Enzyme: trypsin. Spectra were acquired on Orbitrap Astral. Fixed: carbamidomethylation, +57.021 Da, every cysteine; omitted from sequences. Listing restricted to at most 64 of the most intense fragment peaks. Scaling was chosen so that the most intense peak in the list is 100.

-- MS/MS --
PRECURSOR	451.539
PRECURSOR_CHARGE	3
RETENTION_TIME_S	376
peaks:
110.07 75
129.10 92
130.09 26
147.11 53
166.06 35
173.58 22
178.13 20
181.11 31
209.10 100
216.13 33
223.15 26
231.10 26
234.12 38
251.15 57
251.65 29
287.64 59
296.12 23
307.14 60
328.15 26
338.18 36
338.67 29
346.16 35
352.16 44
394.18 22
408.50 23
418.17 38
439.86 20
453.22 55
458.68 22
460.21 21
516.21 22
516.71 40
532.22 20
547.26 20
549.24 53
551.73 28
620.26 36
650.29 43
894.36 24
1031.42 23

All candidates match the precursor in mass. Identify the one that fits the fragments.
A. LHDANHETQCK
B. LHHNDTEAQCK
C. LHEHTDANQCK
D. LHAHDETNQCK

The answer is D, LHAHDETNQCK.

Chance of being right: 0.99
Interpreted peaks: imm H = 110.07, y(1)-H2O = 129.10, y(1)-NH3 = 130.09, y(1) = 147.11, internal-HA-CO = 181.11, internal-HA = 209.10, a(2) = 223.15, internal-ET = 231.10, b(2) = 251.15, b(5)²⁺ = 287.64, y(2) = 307.14, internal-HAH = 346.16, b(6)²⁺ = 352.16, y(3)-NH3 = 418.17, y(8)²⁺ = 516.21, y(4)-NH3 = 532.22, y(4) = 549.24, y(9)²⁺ = 551.73, y(10)²⁺ = 620.26, y(5) = 650.29, y(7) = 894.36, y(8) = 1031.42